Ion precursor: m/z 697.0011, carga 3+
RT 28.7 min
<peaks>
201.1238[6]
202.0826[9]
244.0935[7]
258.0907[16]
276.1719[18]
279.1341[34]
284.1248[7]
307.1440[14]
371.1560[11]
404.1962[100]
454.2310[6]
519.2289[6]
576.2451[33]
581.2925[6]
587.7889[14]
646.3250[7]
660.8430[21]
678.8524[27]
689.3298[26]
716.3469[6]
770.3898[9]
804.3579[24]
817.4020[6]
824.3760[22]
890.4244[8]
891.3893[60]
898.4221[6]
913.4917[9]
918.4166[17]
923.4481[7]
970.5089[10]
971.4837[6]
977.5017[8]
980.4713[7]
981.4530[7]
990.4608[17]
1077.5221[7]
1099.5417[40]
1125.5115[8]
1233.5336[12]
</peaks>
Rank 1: FKPGESPLGGEVSDLGDPC[Carbamidomethyl]K
Probability: 0.99
Elemental formula: C90H141N23O32S; Calculated mass: 2087.9834 Da; Precursor error: -0.9 ppm; Share of listed intensity explained: 67%; Bonds covered: 14 of 19; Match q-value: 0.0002; From protein: A-kinase anchor protein 3 isoform X1 (AKAP3, A0A8U0NL32); Precursor neutral mass: 2087.981 Da; Stretches of unproven order: P3-S6, P7-L8, C19-K20
Explained peaks: y3 = 404.20 | y8 = 891.39 | b11 = 1099.54 | y5 = 576.25 | y6 = 689.33 | y7 = 804.36 | b2 = 276.17 | y9 = 990.46 | internal-PC[Carbamidomethyl] = 258.09 | y2 = 307.14 | y12 = 1233.53 | internal-PGES = 371.16 | b10 = 970.51 | b9 = 913.49 | internal-PGE = 284.12 | internal-GGE = 244.09 | b6 = 646.33 | internal-PGESPL = 581.29 | y18-18(2+) = 898.42 | y4 = 519.23 | internal-PLGGE = 454.23 | y19(2+) = 971.48

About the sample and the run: Source organism: Mustela nigripes. Sample details: material: semen (pooled by diet group); method: C18 nanoLC 60 min, Orbitrap Exploris 480, data-dependent acquisition. Cleaved with trypsin.